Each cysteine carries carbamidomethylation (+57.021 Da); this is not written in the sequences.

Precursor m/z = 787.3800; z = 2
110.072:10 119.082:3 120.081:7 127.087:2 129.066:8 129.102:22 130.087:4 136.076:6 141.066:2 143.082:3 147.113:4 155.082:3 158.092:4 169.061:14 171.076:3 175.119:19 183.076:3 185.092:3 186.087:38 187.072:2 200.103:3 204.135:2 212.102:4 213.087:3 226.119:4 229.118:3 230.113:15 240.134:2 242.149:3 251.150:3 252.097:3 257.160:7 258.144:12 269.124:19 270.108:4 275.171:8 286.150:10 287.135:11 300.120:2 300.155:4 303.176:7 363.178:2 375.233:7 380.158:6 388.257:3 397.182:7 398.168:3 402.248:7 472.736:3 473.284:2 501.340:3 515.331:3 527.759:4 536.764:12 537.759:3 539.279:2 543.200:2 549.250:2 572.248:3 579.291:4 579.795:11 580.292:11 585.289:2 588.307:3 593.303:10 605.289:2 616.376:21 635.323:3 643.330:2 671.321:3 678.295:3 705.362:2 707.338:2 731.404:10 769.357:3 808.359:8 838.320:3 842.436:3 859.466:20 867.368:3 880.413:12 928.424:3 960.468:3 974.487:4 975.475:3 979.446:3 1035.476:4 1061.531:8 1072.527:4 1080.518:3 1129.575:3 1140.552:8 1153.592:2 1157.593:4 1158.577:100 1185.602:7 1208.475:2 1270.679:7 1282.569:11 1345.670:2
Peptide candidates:
1) GQTQPSDQDTLVQR isolated at M+1 [0.70]
2) GQTQ(+0.98)PSDQDTLVQR [0.15]
The 1 Da shift has two readings: isotope or deamidation.
Protein match: PDZ and LIM domain protein 5 (PDLIM5, Q96HC4)
Species: Homo sapiens
Labelled peaks (top candidate): [(175.119, "y1"), (303.176, "y2"), (402.248, "y3"), (515.331, "y4"), (616.376, "y5"), (731.404, "y6"), (859.466, "y7"), (974.487, "y8"), (1061.531, "y9"), (1158.577, "y10"), (579.795, "y10++"), (186.087, "b2"), (287.135, "b3"), (286.150, "y2-NH3"), (842.436, "y7-NH3"), (1140.552, "y10-H2O"), (169.061, "b2-NH3"), (269.124, "b3-H2O"), (270.108, "b3-NH3"), (397.182, "b4-H2O"), (398.168, "b4-NH3"), (158.092, "a2"), (185.092, "internal-PS"), (212.102, "internal-QT-H2O"), (226.119, "internal-QP"), (230.113, "internal-QT"), (300.120, "internal-PSD"), (580.292, "y10++ isotope")]

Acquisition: This one is from Homo sapiens. Sample conditions: material: colon mucosa biopsy (sigmoid); clinical group: healthy control; method: nanoLC C18, Q Exactive Plus, positive DDA, label-free. Fragmentation: HCD.